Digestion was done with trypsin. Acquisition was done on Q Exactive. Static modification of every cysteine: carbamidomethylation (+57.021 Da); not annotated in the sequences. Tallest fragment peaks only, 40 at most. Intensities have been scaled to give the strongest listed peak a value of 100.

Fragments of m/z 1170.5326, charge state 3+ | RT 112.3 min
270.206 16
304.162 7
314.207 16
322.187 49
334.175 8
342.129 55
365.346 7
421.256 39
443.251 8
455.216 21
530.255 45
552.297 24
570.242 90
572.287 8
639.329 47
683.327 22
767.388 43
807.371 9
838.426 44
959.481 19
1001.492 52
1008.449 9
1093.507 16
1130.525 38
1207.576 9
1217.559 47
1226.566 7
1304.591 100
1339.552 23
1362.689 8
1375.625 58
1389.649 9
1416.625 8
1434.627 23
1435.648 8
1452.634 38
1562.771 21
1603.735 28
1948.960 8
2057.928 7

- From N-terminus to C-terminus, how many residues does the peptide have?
  Length: 31 residues.

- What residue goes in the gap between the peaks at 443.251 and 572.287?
  They sit 129.036 apart, and that matches glutamate (E) (residue mass 129.043).

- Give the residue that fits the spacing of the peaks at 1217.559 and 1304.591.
  Gap of 87.032 observed, consistent with residue mass 87.032 for serine (S).

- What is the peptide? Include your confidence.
  TLVEESSFDTDDLPDEIDLASSEYAQSMVFR
Probability: 99%
Other candidates: n/a

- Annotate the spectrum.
  1304.591: y11, 570.242: internal-PDEID, 1375.625: y12, 342.129: internal-PDE, 1001.492: y8, 322.187: y2, 639.329: y5, 1217.559: y10, 838.426: y7, 767.388: y6, 421.256: y3, 1130.525: y9, 1452.634: b13, 1603.735: y14, 552.297: y4, 1339.552: b12, 1434.627: b13-H2O, 683.327: internal-PDEIDL, 455.216: internal-LPDE, 314.207: b3, 1008.449: b9, 443.251: b4, 572.287: b5, 2057.928: y18

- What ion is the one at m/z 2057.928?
  Assignment for m/z 2057.928: y18, i.e. the last 18 residues (PDEIDLASSEYAQSMVFR), charge 1+.

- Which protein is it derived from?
  RNA polymerase-binding protein DksA (MXAN_3200, Q1D7H2), residues 27 to 57.

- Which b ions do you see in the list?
  b3, b4, b5, b9, b12 and b13.